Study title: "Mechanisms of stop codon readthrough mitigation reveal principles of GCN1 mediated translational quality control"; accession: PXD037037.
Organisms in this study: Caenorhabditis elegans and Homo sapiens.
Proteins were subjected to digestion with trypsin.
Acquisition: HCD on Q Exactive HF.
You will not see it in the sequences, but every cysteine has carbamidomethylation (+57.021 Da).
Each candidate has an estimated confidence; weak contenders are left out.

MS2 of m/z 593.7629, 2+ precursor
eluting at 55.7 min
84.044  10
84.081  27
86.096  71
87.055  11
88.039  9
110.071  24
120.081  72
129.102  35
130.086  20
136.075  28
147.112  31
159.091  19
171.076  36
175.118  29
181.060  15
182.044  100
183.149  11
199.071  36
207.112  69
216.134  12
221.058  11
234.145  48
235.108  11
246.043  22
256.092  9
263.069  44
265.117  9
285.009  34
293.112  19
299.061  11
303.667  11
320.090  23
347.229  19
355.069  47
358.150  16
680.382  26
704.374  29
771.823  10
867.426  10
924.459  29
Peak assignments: 147.112 -> y1, 234.145 -> y2, 347.229 -> y3, 704.374 -> y6, 924.459 -> y8, 263.069 -> b2, 320.090 -> b3, 129.102 -> y1-H2O, 130.086 -> y1-NH3, 216.134 -> y2-H2O, 199.071 -> b2-CH4SO, 256.092 -> b3-CH4SO, 88.039 -> a1, 358.150 -> GNW internal, 84.081 -> immonium K-NH3, 86.096 -> immonium L/I, 87.055 -> immonium N, 136.075 -> immonium Y, 159.091 -> immonium W
Match: DM[+15.9949]GYGNWISK 99%
Mods: oxidation on M2; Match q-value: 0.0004; Protein: Double-stranded RNA-specific adenosine deaminase (ADAR, P55265); Protein's organism: Homo sapiens; Residues whose order the peaks leave open: D1-M2, G5-W7